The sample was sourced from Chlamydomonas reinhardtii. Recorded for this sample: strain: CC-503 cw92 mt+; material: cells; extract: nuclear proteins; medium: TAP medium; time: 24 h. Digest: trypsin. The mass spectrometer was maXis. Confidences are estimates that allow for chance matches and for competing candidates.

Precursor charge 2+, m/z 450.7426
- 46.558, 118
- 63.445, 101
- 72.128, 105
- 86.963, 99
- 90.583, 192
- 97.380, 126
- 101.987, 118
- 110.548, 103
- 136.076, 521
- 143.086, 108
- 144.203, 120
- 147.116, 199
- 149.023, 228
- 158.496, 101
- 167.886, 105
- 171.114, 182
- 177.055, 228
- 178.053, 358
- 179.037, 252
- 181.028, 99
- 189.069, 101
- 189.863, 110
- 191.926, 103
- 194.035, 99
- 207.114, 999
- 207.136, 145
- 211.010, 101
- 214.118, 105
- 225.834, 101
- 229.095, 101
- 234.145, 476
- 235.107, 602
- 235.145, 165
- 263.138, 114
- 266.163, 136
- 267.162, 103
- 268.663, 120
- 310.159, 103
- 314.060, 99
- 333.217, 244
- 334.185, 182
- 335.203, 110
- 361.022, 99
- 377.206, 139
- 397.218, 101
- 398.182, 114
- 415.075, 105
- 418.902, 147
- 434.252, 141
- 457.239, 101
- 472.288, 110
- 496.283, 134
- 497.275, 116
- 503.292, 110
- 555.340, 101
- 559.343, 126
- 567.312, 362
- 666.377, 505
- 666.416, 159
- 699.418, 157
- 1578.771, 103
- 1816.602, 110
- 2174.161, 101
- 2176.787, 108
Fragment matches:
234.15,y_2 +SK
333.22,y_3 +V
496.28,y_4 +Y
567.31,y_5 +A
666.38,y_6 +V
235.11,b_2 +AY
207.11,a_2
136.08,immonium Y
Possible peptides:
* AYVAYVSK [99%]
Calculated mass: 899.4753 Da | Precursor mass error: -5.1 ppm | Intensity explained: 35% | Backbone bonds with an ion: 5 of 7 | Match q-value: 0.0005 | Organism: Chlamydomonas reinhardtii | Precursor neutral mass: 899.471 Da | Order taken from the database: A1-Y2, S7-K8